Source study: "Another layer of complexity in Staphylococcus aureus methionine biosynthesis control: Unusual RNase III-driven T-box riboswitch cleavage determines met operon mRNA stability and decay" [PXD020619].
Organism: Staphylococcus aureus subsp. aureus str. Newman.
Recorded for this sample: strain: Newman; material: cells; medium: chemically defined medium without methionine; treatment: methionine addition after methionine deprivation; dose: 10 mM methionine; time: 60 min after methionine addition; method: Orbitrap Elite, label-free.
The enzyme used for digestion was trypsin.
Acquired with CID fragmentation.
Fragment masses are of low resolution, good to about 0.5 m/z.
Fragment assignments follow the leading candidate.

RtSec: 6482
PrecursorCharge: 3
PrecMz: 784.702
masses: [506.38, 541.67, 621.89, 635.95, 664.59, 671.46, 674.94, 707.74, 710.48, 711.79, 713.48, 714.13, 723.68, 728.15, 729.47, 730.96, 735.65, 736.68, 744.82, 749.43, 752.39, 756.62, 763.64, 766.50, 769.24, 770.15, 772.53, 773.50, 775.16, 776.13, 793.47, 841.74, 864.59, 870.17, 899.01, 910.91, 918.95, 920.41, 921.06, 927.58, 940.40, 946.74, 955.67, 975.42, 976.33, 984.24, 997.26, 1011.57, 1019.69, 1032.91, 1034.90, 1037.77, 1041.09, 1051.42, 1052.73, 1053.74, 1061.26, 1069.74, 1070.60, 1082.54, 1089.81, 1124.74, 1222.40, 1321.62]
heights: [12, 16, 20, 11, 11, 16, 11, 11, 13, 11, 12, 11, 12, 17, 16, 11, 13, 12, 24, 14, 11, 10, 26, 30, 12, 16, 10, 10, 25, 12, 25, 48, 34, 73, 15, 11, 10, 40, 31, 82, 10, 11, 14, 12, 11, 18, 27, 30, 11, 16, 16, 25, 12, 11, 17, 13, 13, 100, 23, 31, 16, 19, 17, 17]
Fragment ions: 793.47 [y6] | 864.59 [y7 +A] | 1011.57 [y8 +F] | 506.38 [y8^2] | 1082.54 [y9 +A] | 710.48 [y12^2 +HSI] | 841.74 [y14^2 +VY] | 870.17 [y15^2 +G] | 927.58 [y16^2 +D] | 984.24 [y17^2 +I] | 1041.09 [y18^2 +N] | 1069.74 [y19^2 +G] | 635.95 [b12^2] | 1089.81 [b20^2] | 671.46 [b7 or b13^2]
Possible identities:
- DVGNIDGVYHSIAFANM(+15.99)EDLR (confident, 99%)
Modified residues: oxidation on M17
Monoisotopic mass: 2351.0852 Da
Explained intensity: 40%
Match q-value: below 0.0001
Protein: Enoyl-[acyl-carrier-protein] reductase [NADPH] (NWMN_0881, A0A0H3K7V7)
Position in protein: 83-103
Organism: Staphylococcus aureus
Neutral mass: 2351.084 Da
Order not fixed by the main ion series: D1-V2, V8-Y9, H10-I12, N16-L20